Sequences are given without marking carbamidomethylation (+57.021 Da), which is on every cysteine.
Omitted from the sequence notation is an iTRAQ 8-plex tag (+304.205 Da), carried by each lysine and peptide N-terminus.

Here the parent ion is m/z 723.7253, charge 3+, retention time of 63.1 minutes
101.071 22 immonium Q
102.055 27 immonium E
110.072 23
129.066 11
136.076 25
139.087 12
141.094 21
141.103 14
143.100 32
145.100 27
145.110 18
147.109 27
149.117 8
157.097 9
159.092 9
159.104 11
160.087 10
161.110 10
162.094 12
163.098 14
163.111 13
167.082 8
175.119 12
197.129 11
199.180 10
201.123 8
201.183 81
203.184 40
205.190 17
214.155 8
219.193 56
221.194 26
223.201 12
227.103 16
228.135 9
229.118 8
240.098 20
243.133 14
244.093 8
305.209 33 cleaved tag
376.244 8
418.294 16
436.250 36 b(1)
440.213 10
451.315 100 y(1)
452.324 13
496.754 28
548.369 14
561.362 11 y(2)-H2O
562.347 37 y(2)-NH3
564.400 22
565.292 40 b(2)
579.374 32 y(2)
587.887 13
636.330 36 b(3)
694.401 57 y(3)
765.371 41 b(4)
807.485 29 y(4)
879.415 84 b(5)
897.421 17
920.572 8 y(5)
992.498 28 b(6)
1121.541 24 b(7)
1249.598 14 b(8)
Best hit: MEAENLEQLIDQK
Conf.: 99%
Also possible: -
Error: -3.1 ppm | Backbone bonds with an ion: 12 of 12 | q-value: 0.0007 | Source protein: Laminin subunit gamma-1 (LAMC1, P11047) | Protein's organism: Homo sapiens | Measured neutral mass: 2168.154 Da | Stretches of unproven order: none

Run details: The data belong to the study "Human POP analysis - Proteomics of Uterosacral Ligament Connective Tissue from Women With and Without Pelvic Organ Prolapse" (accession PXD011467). The origin of the sample is Homo sapiens. Conditions of this sample: material: uterosacral ligament connective tissue. Proteolysis was carried out with trypsin. Spectrometer: Q Exactive.